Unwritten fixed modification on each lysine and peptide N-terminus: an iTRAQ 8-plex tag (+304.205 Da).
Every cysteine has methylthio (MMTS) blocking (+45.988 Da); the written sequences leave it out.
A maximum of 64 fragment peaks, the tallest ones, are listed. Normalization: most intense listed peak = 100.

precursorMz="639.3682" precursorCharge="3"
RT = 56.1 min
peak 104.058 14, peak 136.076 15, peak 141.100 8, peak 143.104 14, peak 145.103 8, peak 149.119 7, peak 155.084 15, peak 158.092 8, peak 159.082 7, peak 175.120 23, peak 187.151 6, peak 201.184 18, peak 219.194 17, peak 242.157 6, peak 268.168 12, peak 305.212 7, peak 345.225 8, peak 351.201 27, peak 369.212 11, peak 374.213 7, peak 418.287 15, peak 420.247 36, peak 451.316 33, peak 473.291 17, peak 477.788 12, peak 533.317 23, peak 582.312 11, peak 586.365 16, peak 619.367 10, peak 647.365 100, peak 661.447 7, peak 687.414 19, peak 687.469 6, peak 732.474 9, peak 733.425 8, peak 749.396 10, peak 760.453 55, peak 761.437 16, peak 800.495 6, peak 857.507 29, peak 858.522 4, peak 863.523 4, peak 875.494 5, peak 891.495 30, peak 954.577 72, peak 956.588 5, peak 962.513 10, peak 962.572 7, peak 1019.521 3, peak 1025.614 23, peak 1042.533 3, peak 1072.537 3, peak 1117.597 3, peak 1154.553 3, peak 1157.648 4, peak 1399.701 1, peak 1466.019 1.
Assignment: DLNLMAPGLTIQAVR (very high, 99%)
Mods: only the fixed ones; Mass error: -2.1 ppm; Share of listed intensity explained: 62%; Backbone bonds with an ion: 13 of 14; Source protein: Erlin-1 (ERLIN1, O75477); Position in protein: 157-171; Organism: Homo sapiens; Precursor neutral mass: 1915.083 Da
What each peak is: 158.092 is y1-NH3+, 175.120 is y1+, 268.168 is internal PGL, 305.212 is whole tag, 345.225 is y3+, 369.212 is internal PGLT, 420.247 is b1+, 473.291 is y4+, 477.788 is y9++, 533.317 is b2+, 586.365 is y5+, 619.367 is a3+, 647.365 is b3+, 687.414 is y6+, 760.453 is b4+, 800.495 is y7+, 857.507 is y8+, 891.495 is b5+, 954.577 is y9+, 962.513 is b6+, 1025.614 is y10+

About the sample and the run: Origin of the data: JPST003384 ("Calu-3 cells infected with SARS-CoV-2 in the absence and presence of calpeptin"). Sample: Homo sapiens. Protease used: trypsin. Acquisition was done on TripleTOF 5600.